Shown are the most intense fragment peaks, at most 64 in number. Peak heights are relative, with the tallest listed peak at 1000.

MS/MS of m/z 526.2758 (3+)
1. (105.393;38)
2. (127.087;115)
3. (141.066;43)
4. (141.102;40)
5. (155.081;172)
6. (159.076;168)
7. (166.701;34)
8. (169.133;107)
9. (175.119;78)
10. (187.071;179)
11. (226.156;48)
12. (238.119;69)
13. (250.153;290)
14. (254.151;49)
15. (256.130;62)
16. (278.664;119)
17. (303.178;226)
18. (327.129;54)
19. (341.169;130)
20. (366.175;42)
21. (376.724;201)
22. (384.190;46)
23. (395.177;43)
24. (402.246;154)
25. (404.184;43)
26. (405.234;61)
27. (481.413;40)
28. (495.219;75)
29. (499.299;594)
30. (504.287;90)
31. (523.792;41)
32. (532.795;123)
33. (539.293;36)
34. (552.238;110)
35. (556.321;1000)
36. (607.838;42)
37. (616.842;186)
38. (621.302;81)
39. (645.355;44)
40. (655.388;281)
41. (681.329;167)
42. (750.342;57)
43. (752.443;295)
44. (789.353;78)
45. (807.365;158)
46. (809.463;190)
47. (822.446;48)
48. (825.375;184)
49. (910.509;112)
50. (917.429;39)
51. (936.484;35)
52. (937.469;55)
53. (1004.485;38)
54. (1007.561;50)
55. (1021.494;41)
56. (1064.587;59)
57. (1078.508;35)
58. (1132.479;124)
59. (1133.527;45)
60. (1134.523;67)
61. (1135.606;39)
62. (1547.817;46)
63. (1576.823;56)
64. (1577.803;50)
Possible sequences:
#1 GETGPAGPTGPVGPVGAR (99%)
Elemental formula: C67H109N21O23 | Calculated mass: 1575.8005 Da | Error: +3.2 ppm | Matched intensity: 78% | Measured neutral mass: 1575.806 Da | Residues whose order the peaks leave open: G1-E2, P5-A6, G16-A17
Matched peaks:
y6: 556.321
y5: 499.299
y8: 752.443
y5++: 250.153
y7: 655.388
y3: 303.178
y8++: 376.724
y9: 809.463
y14++: 616.842
b10: 825.375
b2: 187.071
internal GP: 155.081
a2: 159.076
b10-H2O: 807.365
y4: 402.246
y12++: 532.795
y6++: 278.664
internal GP-CO: 127.087
y10: 910.509
b7-H2O: 552.238
y11++: 504.287
y1: 175.119
b6-H2O: 495.219
internal TGP-H2O: 238.119
internal TGP: 256.130
y9++: 405.234
y12: 1064.587
b9-H2O: 750.342
b4-H2O: 327.129
y11: 1007.561
internal GPV: 254.151
y15++: 645.355
y14-H2O++: 607.838
b12: 1021.494
y12-H2O++: 523.792
y6-NH3: 539.293
b13: 1078.508

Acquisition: Sampled organism(s): Homo sapiens. The fragments were produced by HCD.